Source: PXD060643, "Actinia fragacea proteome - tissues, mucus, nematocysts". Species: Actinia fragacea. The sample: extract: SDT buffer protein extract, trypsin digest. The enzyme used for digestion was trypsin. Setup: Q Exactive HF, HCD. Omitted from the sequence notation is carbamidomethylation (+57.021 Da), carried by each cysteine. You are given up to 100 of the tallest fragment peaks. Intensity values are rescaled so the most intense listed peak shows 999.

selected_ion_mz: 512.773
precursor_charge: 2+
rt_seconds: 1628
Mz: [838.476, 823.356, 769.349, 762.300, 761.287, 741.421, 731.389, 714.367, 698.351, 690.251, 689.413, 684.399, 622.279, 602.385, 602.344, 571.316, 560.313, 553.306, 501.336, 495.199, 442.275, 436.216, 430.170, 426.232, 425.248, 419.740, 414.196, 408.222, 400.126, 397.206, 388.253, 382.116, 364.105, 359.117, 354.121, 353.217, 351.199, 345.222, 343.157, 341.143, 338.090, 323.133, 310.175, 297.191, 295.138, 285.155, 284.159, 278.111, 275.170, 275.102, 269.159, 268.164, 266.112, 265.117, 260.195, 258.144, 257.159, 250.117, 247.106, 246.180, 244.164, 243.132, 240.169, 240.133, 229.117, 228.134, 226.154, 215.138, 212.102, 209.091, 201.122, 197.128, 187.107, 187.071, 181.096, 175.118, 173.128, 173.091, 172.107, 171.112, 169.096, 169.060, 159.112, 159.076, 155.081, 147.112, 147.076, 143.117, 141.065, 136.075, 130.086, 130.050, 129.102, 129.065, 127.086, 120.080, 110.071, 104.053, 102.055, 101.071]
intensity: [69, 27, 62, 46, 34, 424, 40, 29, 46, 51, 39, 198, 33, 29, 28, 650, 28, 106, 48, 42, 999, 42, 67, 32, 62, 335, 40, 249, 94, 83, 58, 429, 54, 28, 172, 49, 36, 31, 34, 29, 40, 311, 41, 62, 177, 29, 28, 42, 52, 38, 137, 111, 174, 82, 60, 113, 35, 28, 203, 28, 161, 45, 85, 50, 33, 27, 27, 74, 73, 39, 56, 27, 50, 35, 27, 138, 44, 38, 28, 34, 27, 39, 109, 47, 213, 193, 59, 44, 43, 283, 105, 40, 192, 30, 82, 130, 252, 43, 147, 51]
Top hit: EGPGIEPGIR
Chance of being right: 0.99
Modified residues: none; Molecular formula: C44H73N13O15; Share of listed intensity explained: 41%; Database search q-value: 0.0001; Protein match: Filamin-A-like (LOC116305872, A0A6P8IWE9); Protein positions: 848-857
Identified fragments:
- 442.275: y4
- 571.316: y5
- 741.421: y7
- 419.740: y8^2+
- 323.133: b4-H2O
- 684.399: y6
- 266.112: b3-H2O
- 102.055: a1
- 175.118: y1
- 268.164: internal-PGI
- 553.306: y5-H2O
- 397.206: internal-PGIE
- 212.102: internal-GPG
- 838.476: y8
- 425.248: y4-NH3
- 159.076: a2
- 436.216: b5-H2O
- 169.060: b2-H2O
- 187.071: b2
- 345.222: y3
- 341.143: b4